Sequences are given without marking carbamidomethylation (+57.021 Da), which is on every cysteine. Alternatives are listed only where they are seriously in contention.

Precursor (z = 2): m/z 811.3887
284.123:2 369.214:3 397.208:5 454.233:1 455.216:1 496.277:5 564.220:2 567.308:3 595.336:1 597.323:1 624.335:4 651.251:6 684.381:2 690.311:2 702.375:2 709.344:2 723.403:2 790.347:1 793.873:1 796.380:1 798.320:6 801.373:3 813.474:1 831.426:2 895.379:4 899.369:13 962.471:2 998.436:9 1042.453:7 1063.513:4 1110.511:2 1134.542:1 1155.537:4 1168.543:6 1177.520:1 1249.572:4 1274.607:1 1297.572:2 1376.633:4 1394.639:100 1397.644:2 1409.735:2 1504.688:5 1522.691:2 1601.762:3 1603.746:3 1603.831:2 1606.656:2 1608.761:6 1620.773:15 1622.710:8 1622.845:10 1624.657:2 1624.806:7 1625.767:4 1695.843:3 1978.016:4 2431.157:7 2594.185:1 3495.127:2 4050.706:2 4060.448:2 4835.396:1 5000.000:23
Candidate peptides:
- VQPEGIVTFSCDNR (0.55)
- VQPEGVITFSCDNR (0.20)
Annotated peaks (best match):
m/z 564.220: y4
m/z 651.251: y5
m/z 798.320: y6
m/z 899.369: y7
m/z 998.436: y8
m/z 1168.543: y10
m/z 1394.639: y12
m/z 1522.691: y13
m/z 454.233: b4
m/z 624.335: b6
m/z 723.403: b7
m/z 1376.633: y12-H2O
m/z 1504.688: y13-H2O
m/z 284.123: internal-PEG
m/z 397.208: internal-PEGI
m/z 496.277: internal-PEGIV
m/z 597.323: internal-PEGIVT

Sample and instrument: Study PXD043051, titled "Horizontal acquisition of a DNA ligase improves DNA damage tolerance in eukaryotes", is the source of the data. The sample was taken from Adineta vaga. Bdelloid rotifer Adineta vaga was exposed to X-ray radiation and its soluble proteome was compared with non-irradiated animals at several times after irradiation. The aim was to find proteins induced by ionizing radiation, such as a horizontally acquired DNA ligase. Conditions of this sample: material: whole animal soluble protein extract. Digestion enzyme: trypsin. What were the spectra measured on? timsTOF Pro.